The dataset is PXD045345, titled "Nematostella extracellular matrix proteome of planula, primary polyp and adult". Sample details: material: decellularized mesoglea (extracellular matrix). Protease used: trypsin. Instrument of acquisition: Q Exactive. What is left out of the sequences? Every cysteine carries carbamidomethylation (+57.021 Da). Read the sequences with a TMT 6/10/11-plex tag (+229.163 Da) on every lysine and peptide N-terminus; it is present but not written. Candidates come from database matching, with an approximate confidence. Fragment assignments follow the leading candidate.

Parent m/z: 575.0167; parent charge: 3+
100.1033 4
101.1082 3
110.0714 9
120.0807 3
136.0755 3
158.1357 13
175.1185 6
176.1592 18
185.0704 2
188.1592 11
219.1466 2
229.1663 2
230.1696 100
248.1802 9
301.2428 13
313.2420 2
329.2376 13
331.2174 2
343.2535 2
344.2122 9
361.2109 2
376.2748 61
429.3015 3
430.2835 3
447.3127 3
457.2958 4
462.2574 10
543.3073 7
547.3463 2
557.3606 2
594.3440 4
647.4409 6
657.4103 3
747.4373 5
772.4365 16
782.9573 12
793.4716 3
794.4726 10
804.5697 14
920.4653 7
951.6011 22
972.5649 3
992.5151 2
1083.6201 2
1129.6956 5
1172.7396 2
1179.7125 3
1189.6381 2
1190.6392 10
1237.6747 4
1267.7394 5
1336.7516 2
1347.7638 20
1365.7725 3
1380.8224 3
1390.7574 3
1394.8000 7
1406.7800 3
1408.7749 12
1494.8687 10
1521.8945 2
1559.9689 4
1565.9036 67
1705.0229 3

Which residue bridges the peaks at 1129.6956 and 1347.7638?
Spacing 218.0682 -> tryptophan (W) with dioxidation, residue mass 218.0691.

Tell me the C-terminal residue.
Residue: lysine (K).

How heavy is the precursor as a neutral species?
Mass (neutral) 1722.028 Da, computed as (m/z − 1.00728) × 3.

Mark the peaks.
230.17 = tag ion | 301.24 = a1 | 329.24 = b1 | 376.27 = y1 | 430.28 = b2 | 594.34 = y2 | 657.41 = b4 | 772.44 = b5 | 951.60 = y3 | 1129.70 = b6 | 1179.71 = y5 | 1347.76 = b7 | 1394.80 = y7

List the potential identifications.
VTNLDKW[Dioxidation]K
Conf.: 0.90

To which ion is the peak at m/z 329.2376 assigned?
The ion observed at m/z 329.2376 is b1. It represents the first residue (V), charge 1+.

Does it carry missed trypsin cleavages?
After K6; 1 in total.